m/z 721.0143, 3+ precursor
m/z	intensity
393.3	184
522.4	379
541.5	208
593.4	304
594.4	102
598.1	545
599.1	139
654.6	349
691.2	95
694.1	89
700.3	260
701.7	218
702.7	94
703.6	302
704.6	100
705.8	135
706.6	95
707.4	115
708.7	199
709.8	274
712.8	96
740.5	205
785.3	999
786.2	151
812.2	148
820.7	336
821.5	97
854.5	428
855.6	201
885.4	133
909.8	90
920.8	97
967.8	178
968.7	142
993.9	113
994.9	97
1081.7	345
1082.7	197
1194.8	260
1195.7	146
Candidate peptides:
- M(ox)TYLQVEEAILNFAEAM(ox)R [90%]
Formula: C94H149N23O31S2; Intensity explained: 64%; Bonds covered: 9 of 17; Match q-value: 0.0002; Order taken from the database: M1-V6, E7-A9, M17-R18
Assignments:
393.3	184	y3+
522.4	379	y4+
541.5	208	?
593.4	304	y5+
594.4	102	y5+ iso1
598.1	545	b10++
599.1	139	?
654.6	349	b11++
691.2	95	?
694.1	89	?
700.3	260	?
701.7	218	?
702.7	94	?
703.6	302	?
704.6	100	?
705.8	135	y12++
706.6	95	?
707.4	115	?
708.7	199	?
709.8	274	?
712.8	96	?
740.5	205	y6+
785.3	999	b13++
786.2	151	?
812.2	148	?
820.7	336	b14++
821.5	97	?
854.5	428	y7+
855.6	201	y7+ iso1
885.4	133	b15++
909.8	90	?
920.8	97	b16++
967.8	178	y8+
968.7	142	?
993.9	113	?
994.9	97	?
1081.7	345	b9+
1082.7	197	b9+ iso1
1194.8	260	b10+
1195.7	146	b10+ iso1

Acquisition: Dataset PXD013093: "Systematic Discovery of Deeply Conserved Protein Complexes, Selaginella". Derived from Selaginella moellendorffii. Sample conditions: run type: fraction series; material: green tissue; extract: native protein extract, size exclusion chromatography; fraction: SEC fraction 05. The enzyme used for digestion was trypsin. What were the spectra measured on? Orbitrap Fusion Lumos. Fragment m/z values are accurate only to about 0.5.